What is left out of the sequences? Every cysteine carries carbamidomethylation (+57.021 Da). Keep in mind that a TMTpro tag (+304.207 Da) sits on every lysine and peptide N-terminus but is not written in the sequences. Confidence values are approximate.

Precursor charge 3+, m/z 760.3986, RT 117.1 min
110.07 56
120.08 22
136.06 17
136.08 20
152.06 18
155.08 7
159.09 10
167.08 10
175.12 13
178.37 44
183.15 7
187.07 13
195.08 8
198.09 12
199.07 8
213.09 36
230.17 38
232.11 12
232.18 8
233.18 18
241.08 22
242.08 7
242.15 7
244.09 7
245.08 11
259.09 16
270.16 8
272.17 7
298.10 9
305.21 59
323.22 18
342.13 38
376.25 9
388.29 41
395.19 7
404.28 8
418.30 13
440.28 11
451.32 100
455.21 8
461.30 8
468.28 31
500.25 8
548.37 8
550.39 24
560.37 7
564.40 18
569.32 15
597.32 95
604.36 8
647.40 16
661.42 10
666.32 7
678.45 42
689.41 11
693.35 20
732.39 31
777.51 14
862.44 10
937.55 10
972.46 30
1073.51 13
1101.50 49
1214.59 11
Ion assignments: 136.08 = imm. Y; 305.21 = whole tag; 342.13 = internal-PDE; 440.28 = a1+; 451.32 = y1+; 455.21 = internal-PDEL; 468.28 = b1+; 564.40 = y2+; 569.32 = a2+; 597.32 = b2+; 661.42 = y3-NH3+; 678.45 = y3+; 732.39 = a3+; 777.51 = y4+; 937.55 = y5+; 972.46 = b5+; 1073.51 = a6+; 1101.50 = b6+; 1214.59 = b7+
Sequence: YEYPDELQCVNLK (confidence 0.99)
PTMs: only the fixed ones | Formula: C90[13C]14H161N19[15N]4O31S | Mass error: -2.7 ppm | Cleavages seen: 10 of 12 | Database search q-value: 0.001 | Precursor neutral mass: 2278.174 Da | Residues whose order the peaks leave open: Y3-D5

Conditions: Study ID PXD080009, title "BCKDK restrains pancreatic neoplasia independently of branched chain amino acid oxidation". The biological source of the sample is Mus musculus. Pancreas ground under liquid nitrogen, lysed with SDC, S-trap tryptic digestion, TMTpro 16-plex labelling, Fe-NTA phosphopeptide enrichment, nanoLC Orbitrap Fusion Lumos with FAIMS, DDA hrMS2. The sample: material: pancreas tissue; extract: phosphopeptide enrichment (Fe-NTA). Proteolytic enzyme: trypsin. Run on Orbitrap Fusion Lumos, fragmented with HCD.